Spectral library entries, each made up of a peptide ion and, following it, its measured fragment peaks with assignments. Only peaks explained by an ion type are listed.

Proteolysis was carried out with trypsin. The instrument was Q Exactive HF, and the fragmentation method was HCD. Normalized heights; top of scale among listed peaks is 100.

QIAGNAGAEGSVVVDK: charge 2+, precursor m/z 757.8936
```
214.155 <100%> = a2
960.500 <46%> = y10
262.140 <43%> = y2
361.208 <41%> = y3
242.150 <33%> = b2
1273.646 <32%> = y14
243.109 <32%> = internal AGN
703.401 <32%> = y7
538.262 <31%> = b6-NH3
1031.532 <28%> = y11
296.160 <22%> = b3-NH3
460.276 <21%> = y4
147.113 <20%> = y1
467.224 <18%> = b5-NH3
1202.593 <18%> = y13
832.438 <17%> = y8
903.476 <15%> = y9
295.176 <8%> = b3-H2O
130.086 <8%> = y1-NH3
129.066 <7%> = internal AG
313.187 <6%> = b3
224.140 <6%> = b2-H2O
595.286 <5%> = b7-NH3
129.102 <5%> = y1-H2O
646.380 <4%> = y6
```
Conf.: very high